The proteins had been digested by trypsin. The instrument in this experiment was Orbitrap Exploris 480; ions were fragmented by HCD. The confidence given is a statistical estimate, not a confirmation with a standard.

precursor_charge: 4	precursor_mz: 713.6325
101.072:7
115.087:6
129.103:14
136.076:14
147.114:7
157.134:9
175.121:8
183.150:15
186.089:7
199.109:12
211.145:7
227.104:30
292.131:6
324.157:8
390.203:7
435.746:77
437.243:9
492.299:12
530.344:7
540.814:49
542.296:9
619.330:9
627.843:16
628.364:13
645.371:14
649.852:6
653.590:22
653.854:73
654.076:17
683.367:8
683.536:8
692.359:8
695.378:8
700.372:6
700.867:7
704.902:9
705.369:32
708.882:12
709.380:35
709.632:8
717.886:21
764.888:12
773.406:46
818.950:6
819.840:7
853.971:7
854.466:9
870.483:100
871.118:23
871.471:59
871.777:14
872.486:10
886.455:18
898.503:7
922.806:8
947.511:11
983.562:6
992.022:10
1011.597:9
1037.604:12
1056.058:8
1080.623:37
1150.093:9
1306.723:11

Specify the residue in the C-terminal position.
R = arginine.

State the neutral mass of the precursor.
Take the m/z, subtract 1.00728, multiply what remains by 4, and you get 2850.501 Da.

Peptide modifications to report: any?
No modifications to list.

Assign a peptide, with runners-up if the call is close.
ANEKVKDIIENYQPEPLPQDVQKR
ID confidence: 0.99
Other contenders: -

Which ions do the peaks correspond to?
immonium Q: 101.07
immonium Y: 136.08
y1: 175.12
internal PL-CO: 183.15
b2: 186.09
internal PE-CO: 199.11
internal PL: 211.15
internal PE: 227.10
internal YQ: 292.13
internal PEP: 324.16
y7^2+: 435.75
internal PEPL: 437.24
y4: 530.34
y9^2+: 540.81
b5: 542.30
b11-NH3^2+: 619.33
b11^2+: 627.84
y5: 645.37
y11^2+: 653.85
b12-H2O^2+: 700.37
b12-NH3^2+: 700.87
y12-H2O^2+: 708.88
b12^2+: 709.38
y12^2+: 717.89
b13-NH3^2+: 764.89
b13^2+: 773.41
y7: 870.48
b15^2+: 886.46
b8: 898.50
y8: 983.56
b9: 1011.60
y9: 1080.62
y11: 1306.72

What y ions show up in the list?
y1, y4, y5, y7, y8, y9, y11 and y12.

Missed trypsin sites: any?
3 altogether: after K4, K6 and K23.

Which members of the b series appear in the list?
b2, b5, b8, b9, b11, b12, b13 and b15.

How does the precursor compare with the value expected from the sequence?
Since the calculated m/z is 713.6292, the error works out to +4.7 ppm.